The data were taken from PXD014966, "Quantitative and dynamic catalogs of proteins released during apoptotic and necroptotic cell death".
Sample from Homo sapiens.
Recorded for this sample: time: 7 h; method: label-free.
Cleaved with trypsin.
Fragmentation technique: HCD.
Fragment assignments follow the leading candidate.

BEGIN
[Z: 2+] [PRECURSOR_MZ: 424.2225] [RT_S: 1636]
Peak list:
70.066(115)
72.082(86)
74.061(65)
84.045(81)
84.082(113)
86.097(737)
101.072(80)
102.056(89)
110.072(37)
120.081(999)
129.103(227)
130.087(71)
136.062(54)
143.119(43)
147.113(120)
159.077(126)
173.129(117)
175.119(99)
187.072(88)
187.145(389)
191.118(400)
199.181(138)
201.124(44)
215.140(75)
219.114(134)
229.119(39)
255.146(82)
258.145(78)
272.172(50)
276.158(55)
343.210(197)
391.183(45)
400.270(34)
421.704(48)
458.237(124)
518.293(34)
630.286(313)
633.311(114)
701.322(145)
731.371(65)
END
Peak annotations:
147.113: y1 +K
276.158: y2 +E
391.183: y3 +D
633.311: y5 +LE
215.140: b2 +TI
129.103: y1-H2O
130.087: y1-NH3
258.145: y2-H2O
74.061: a1
187.145: a2
84.045: immonium E-H2O
84.082: immonium K-NH3
86.097: immonium L/I
102.056: immonium E
Suggested sequence: TILEDEK [95%]
PTMs: none | Share of listed intensity explained: 38% | Protein's organism: Homo sapiens | Order not fixed by the main ion series: T1-I2, L3-E4